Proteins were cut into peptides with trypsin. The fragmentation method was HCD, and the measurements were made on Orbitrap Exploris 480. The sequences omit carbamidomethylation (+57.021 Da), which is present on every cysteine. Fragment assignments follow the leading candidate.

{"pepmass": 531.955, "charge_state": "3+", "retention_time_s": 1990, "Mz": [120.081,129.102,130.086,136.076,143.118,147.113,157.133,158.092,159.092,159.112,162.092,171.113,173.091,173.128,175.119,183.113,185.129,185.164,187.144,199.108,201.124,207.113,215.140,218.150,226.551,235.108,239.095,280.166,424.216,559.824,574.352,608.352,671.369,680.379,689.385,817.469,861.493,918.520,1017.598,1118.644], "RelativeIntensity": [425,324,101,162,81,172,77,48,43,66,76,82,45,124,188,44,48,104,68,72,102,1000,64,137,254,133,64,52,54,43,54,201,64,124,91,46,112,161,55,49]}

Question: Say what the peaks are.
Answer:
  147.113 y1 +K
  218.150 y2 +A
  159.112 y3 2+ +V
  574.352 y6 +GVT
  689.385 y7 +D
  817.469 y8 +K
  918.520 y9 +T
  1017.598 y10 +V
  1118.644 y11 +T
  559.824 y11 2+
  608.352 y12 2+ +P
  680.379 y14 2+ +GS
  235.108 b2 +SF
  129.102 y1-H2O
  130.086 y1-NH3
  201.124 y2-NH3
  671.369 y7-H2O
  207.113 a2
  143.118 internal-VA-CO
  171.113 internal-VA
  199.108 internal-PT
  120.081 imm(F)

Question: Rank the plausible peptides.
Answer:
- SFGSPTVTKDGVTVAK | near certain, 99%

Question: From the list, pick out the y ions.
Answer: y1, y2, y3, y6, y7, y8, y9, y10, y11, y12 and y14.

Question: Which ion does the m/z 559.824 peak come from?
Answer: Ion: y11 2+. m/z: 559.824. Corresponds to the last 11 residues (TVTKDGVTVAK), charge 2+.

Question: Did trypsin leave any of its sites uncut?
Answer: 1 missed: after K9.

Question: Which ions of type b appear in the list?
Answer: b2.